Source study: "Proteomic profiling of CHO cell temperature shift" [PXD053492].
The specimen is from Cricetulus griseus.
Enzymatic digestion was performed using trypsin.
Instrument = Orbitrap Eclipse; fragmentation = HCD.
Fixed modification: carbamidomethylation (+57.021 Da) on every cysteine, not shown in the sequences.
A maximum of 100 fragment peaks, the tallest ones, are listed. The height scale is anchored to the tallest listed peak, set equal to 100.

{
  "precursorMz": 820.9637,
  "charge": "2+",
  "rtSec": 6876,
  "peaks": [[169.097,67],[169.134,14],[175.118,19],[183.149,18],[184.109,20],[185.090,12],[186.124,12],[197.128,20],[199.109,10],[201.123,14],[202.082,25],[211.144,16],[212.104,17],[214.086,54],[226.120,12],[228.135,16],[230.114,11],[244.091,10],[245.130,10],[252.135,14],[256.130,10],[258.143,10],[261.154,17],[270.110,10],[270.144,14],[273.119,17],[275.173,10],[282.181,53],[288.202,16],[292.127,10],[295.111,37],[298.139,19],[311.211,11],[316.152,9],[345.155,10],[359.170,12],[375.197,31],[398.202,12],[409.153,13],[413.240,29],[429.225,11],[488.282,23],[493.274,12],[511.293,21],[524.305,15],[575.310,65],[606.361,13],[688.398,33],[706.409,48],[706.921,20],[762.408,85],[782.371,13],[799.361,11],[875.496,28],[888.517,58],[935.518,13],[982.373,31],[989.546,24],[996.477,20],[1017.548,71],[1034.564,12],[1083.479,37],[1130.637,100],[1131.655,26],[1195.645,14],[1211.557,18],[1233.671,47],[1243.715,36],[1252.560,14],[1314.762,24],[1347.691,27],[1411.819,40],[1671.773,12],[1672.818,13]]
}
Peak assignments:
m/z 261.154: y2 +NK
m/z 375.197: y3 +N
m/z 488.282: y4 +I
m/z 575.310: y5 +S
m/z 688.398: y6 +I
m/z 888.517: y8 +SL
m/z 1017.548: y9 +E
m/z 1130.637: y10 +L
m/z 1243.715: y11 +I
m/z 1314.762: y12 +A
m/z 1411.819: y13 +P
m/z 706.409: y13^2+
m/z 230.114: b3 +GAT
m/z 398.202: b5 +PA
m/z 511.293: b6 +I
m/z 212.104: b3-H2O
m/z 493.274: b6-H2O
m/z 606.361: b7-H2O
m/z 935.518: b10-H2O
m/z 252.135: ATP-H2O internal
m/z 270.144: ATP internal
m/z 282.181: PAI internal
m/z 524.305: PAILE internal
Candidate sequences:
1) GATPAILESLISINNK 99%
Modified residues: none; Formula: C72H125N19O24; Mass error: -1.0 ppm; Intensity explained: 42%; Bonds covered: 11 of 15; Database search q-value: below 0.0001; Precursor neutral mass: 1639.913 Da; Residues the ladder does not order: G1-T3, S9-L10, N15-K16